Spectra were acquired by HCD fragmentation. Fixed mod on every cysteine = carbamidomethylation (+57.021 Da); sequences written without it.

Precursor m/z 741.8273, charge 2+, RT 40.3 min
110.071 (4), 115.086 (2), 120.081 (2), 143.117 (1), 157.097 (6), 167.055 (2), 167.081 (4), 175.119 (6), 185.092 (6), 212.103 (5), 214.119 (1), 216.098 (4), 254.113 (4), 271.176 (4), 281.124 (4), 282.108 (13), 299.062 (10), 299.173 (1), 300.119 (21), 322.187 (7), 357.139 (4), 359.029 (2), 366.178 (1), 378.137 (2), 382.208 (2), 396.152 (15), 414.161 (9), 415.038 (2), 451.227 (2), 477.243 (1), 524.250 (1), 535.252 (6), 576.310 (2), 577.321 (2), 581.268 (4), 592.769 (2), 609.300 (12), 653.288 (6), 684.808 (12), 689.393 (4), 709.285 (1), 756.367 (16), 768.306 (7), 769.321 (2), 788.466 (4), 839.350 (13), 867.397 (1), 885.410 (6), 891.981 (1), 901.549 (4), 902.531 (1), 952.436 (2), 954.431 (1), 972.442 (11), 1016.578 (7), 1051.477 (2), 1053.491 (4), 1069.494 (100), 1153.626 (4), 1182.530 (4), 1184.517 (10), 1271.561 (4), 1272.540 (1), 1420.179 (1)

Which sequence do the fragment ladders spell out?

Given a precursor m/z of 741.8273 and a charge of 2+, the neutral mass equals 1481.640 Da.

Reading from the C-terminal end, the y series starts at water plus a proton (19.018):
y1 175.119: +156.101 = R
y2 322.187: +147.068 = F
y3 451.227: +129.040 = E
y5 609.300: +158.073 = a gap, perhaps A + S, or G + T
y6 756.367: +147.067 = F
y7 885.410: +129.043 = E
y8 972.442: +87.032 = S
y9 1069.494: +97.052 = P
y10 1184.517: +115.023 = D
y11 1271.561: +87.044 = S
The gap from the last y ion to the whole peptide (MH+) is 211.09, which corresponds to a gap, perhaps N + P

b ladder (N-terminus first), start = proton (1.007):
b 212.103: +211.096 = a gap, perhaps N + P
b 414.161: +202.058 = a gap, perhaps A + M, or D + S

Combined: [gap 211.096]SDPSEF[gap 158.073]EFR. These steps give only the mass of each gap.

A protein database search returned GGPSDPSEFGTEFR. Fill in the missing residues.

211.096 Da is GGP, whose residues add up to 211.096.
158.073 Da is GT, whose residues add up to 158.069.
Total: 1481.642 Da calculated, 1481.640 Da from the precursor.

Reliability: 0.99
Ion assignments:
F immonium	120.081
internal-PS-CO	157.097
internal-PS-H2O	167.081
y1	175.119
internal-PS	185.092
b3	212.103
b4-H2O	281.124
internal-PSD-H2O	282.108
internal-PSD	300.119
y2	322.187
internal-GPSD	357.139
b5-H2O	396.152
b5	414.161
y3	451.227
y9²⁺	535.252
y10²⁺	592.769
y5	609.300
y12²⁺	684.808
b8-H2O	709.285
y6	756.367
y7-H2O	867.397
y7	885.410
y8-H2O	954.431
y8	972.442
y9-H2O	1051.477
y9	1069.494
y10	1184.517
y11	1271.561